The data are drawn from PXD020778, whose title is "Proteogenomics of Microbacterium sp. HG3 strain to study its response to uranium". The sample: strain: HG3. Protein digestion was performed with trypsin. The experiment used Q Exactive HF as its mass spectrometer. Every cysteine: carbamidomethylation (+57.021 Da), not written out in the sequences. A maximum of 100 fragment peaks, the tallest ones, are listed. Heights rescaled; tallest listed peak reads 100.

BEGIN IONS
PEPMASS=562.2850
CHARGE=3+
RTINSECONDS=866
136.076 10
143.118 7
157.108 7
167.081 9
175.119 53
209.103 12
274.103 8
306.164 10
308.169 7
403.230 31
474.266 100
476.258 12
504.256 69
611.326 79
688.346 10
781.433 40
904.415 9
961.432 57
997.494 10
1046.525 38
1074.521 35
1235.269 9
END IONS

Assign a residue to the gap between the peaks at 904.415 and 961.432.
Here the gap is 57.017, a match for glycine (G) with its residue mass of 57.021.

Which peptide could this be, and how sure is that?
RSPYPSSEGIHAVER (almost certain, 99%)

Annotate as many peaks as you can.
474.266: y4, 611.326: y5, 504.256: b4, 961.432: b9, 175.119: y1, 781.433: y7, 1046.525: a10, 1074.521: b10, 403.230: y3, 209.103: internal HA, 476.258: a4, 136.076: Y immonium, 306.164: y5++, 688.346: b6, 904.415: b8, 274.103: internal SEG, 308.169: internal GIH, 157.108: y1-H2O

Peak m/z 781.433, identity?
The identity of the m/z 781.433 peak is y7: the last 7 residues (GIHAVER), charge 1+.